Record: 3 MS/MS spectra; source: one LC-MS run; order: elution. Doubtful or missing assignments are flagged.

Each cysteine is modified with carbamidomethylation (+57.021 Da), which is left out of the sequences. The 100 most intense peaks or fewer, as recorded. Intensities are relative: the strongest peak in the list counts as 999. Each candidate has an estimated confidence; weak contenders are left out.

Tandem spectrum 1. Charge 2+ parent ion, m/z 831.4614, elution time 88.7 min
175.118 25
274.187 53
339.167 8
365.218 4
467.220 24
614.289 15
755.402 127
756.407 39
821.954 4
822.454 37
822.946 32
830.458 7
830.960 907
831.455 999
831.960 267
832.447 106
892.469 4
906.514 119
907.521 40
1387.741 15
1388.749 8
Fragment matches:
y(1)	175.118
y(2)	274.187
y(8)	906.514
b(6)	755.402
b(7)	892.469
b(12)	1387.741
parent-H2O++	821.954
parent++	830.960
b(6) isotope	756.407
parent-H2O++ isotope	822.454
parent++ isotope	831.455
parent++ 2nd isotope	831.960
y(8) isotope	907.521
b(12) isotope	1388.749
Shortlist:
  LRELQDHPLVGEVR isolated at M+1 - 85%
PTMs: none; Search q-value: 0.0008; Neutral mass: 1660.908 Da (M+1 peak)

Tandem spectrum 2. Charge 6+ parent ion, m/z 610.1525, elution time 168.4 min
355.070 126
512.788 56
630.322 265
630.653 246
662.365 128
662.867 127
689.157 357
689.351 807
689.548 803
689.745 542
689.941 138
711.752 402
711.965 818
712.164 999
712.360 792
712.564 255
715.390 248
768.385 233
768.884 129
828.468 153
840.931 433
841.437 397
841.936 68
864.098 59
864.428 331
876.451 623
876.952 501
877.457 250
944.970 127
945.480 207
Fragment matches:
y(8)++	512.788
y(10)++	662.365
y(14)++	840.931
y(15)++	876.451
y(16)++	944.970
y(16)+++	630.322
y(23)+++	864.098
b(12)-H2O++	689.351
y(16)+++ isotope	630.653
y(10)++ isotope	662.867
y(14)++ isotope	841.437
y(14)++ 2nd isotope	841.936
y(23)+++ isotope	864.428
y(15)++ isotope	876.952
y(15)++ 2nd isotope	877.457
Shortlist:
  VLNYRPALHDSEGLSIHAGNGEWLWRPLNNPK isolated at M+2 - 30%
  VLNYRPALHDSEGLSIHAGNGEWIWRPLNNPK isolated at M+2 - 30%
The sequence fits with Ile and with Leu.
Neutral mass: 3654.871 Da (M+2 peak)

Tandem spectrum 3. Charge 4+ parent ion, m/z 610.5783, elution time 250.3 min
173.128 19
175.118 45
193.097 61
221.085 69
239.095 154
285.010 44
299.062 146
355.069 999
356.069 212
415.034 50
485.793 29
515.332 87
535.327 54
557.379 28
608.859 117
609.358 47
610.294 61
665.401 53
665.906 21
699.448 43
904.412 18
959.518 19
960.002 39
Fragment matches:
y(1)	175.118
y(8)++	485.793
y(9)++	535.327
y(10)++	608.859
y(11)++	665.401
y(16)++	959.518
a(2)	193.097
y(10)++ isotope	609.358
y(11)++ isotope	665.906
Shortlist:
  GYVSIEEMAQLFVVTPQTIRR isolated at M+2 - 90%
PTMs: none; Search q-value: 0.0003; Neutral mass: 2438.284 Da (M+2 peak)

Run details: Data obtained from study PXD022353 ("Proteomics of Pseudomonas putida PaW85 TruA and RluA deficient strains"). Sample source (organism): Pseudomonas putida KT2440. Conditions of this sample: strain: PaW85 (KT2440 isogenic); material: whole cells; genotype: truA deletion; medium: M9 glucose + casamino acids; time: mid-log phase. Cleavage enzyme: trypsin. The experiment used LTQ Orbitrap XL as its mass spectrometer.